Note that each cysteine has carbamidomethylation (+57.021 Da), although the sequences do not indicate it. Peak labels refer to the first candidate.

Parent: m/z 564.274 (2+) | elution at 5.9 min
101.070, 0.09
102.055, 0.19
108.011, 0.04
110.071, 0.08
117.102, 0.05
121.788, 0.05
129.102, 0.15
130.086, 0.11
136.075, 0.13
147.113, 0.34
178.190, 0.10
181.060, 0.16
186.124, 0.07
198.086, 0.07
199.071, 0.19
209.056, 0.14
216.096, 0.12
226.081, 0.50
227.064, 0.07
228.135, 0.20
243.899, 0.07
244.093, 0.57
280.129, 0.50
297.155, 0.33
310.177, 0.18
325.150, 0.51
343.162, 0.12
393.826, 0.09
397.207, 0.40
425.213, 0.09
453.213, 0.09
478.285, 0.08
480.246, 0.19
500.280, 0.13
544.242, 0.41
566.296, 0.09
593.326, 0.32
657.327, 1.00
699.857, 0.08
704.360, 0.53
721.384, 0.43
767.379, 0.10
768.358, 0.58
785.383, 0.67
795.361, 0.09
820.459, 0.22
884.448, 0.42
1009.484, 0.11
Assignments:
147.113  y1
310.177  y2
397.207  y3
544.242  y4
657.327  y5
785.383  y6
884.448  y7
244.093  b2
343.162  b3
129.102  y1-H2O
130.086  y1-NH3
480.246  y4-CH4SO
593.326  y5-CH4SO
721.384  y6-CH4SO
767.379  y6-H2O
768.358  y6-NH3
820.459  y7-CH4SO
226.081  b2-H2O
227.064  b2-NH3
325.150  b3-H2O
453.213  b4-H2O
566.296  b5-H2O
102.055  a1
216.096  a2
228.135  int. VQ
101.070  Q immonium
136.075  Y immonium
Possible peptides:
#1 ENVQLM[Oxidation]SYK, confident, 99%
Monoisotopic mass: 1126.5329 Da; Share of listed intensity explained: 73%; Backbone bonds with an ion: 7 of 8; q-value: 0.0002; Precursor neutral mass: 1126.533 Da; Residues whose order the peaks leave open: E1-N2

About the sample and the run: The protease here was trypsin. Measured on Orbitrap Fusion Lumos.